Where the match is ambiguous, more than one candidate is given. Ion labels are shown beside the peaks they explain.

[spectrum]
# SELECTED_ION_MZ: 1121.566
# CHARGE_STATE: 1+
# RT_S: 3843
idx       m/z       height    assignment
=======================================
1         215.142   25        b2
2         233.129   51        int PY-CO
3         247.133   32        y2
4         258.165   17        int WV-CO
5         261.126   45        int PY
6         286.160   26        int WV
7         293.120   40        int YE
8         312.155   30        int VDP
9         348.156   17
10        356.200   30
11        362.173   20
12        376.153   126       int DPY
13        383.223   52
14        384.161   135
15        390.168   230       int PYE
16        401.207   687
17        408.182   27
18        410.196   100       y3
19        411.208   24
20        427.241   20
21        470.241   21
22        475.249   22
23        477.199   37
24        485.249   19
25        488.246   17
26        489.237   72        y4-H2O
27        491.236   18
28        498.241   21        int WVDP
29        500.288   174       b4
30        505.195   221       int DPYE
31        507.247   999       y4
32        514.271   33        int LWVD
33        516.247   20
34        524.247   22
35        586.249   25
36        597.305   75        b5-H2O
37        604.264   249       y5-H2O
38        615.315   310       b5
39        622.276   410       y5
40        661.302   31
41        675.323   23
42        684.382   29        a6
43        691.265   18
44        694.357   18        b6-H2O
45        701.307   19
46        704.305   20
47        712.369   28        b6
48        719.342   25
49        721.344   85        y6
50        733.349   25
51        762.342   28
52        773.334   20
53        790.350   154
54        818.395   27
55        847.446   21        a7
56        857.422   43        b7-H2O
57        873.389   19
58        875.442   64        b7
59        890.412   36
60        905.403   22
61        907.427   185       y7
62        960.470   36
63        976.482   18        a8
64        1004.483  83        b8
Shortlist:
1) TLWVDPYEV (0.99)
Neutral mass: 1120.559 Da
Order not shown by the fragments: T1-L2

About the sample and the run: The sample material stems from Homo sapiens. Conditions of this sample: material: pancreatic islets; clinical group: non-diabetic donor; treatment: none (untreated); extract: HLA class I-bound peptides (W6/32 immunoprecipitation). No digest: the peptides were measured without adding a protease. Mass spectrometer: timsTOF SCP.